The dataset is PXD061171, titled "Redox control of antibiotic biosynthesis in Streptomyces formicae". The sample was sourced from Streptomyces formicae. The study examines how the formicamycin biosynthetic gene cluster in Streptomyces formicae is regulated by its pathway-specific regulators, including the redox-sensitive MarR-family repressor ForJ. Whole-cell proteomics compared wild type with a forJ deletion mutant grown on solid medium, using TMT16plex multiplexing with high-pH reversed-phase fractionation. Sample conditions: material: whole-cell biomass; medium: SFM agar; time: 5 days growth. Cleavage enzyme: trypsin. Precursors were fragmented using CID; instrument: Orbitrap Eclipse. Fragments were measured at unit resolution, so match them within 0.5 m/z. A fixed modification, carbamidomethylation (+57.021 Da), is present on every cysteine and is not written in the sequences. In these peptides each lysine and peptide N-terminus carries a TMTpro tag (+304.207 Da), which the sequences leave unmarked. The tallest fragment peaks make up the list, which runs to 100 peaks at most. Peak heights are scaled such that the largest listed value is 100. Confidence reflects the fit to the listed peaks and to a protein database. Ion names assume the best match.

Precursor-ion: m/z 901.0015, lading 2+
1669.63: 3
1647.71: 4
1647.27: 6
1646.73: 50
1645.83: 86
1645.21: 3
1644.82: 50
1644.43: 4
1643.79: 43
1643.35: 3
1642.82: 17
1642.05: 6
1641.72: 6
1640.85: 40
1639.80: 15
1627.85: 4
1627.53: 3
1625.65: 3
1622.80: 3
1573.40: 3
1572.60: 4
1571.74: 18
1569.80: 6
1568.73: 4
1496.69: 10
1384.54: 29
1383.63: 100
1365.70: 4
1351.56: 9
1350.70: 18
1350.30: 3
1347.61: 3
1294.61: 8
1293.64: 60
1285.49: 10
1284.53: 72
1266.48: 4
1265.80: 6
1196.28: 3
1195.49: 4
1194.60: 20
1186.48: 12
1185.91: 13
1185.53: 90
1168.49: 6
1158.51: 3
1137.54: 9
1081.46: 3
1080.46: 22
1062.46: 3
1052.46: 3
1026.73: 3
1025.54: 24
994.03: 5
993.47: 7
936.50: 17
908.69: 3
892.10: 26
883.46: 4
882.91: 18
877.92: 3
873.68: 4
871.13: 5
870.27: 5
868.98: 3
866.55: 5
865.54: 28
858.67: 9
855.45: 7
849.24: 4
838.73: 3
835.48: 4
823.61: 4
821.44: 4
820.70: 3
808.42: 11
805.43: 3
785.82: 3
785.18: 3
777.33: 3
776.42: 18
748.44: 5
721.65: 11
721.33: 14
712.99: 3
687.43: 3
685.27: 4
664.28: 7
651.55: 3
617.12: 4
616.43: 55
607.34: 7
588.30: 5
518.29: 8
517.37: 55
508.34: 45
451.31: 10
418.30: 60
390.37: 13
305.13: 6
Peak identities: 1383.63 [y11] | 1185.53 [y9] | 1284.53 [y10] | 1293.64 [b10] | 418.30 [b1] | 517.37 [b2] | 616.43 [b3] | 508.34 [y2] | 1384.54 [y11 iso1] | 865.54 [y7] | 892.10 [prec-H2O++] | 1025.54 [y8] | 1080.46 [b7] | 1194.60 [b9] | 1350.70 [b11] | 776.42 [b4] | 936.50 [b5] | 721.33 [y5] | 390.37 [a1] | 808.42 [y6] | 451.31 [y1] | 1285.49 [y10 iso1] | 1137.54 [b8] | 1351.56 [b11 iso1] | 1294.61 [b10 iso1] | 518.29 [b2 iso1] | 607.34 [y3] | 664.28 [y4] | 993.47 [b6] | 1168.49 [y9-NH3] | 748.44 [a4] | 866.55 [y7 iso1] | 1365.70 [y11-H2O] | 1195.49 [b9 iso1] | 1081.46 [b7 iso1] | 777.33 [b4 iso1] | 1026.73 [y8 iso1] | 1062.46 [b7-H2O]
Best match: IVVCCGSGGVGK 0.99
Modifications: only the fixed ones | Elemental formula: C64[13C]14H135N17[15N]4O22S2 | Monoisotopic mass: 1799.9883 Da | Precursor error: +0.1 ppm | Share of listed intensity explained: 61% | Bonds covered: 11 of 11 | Measured neutral mass: 1799.988 Da | Residues the ladder does not order: none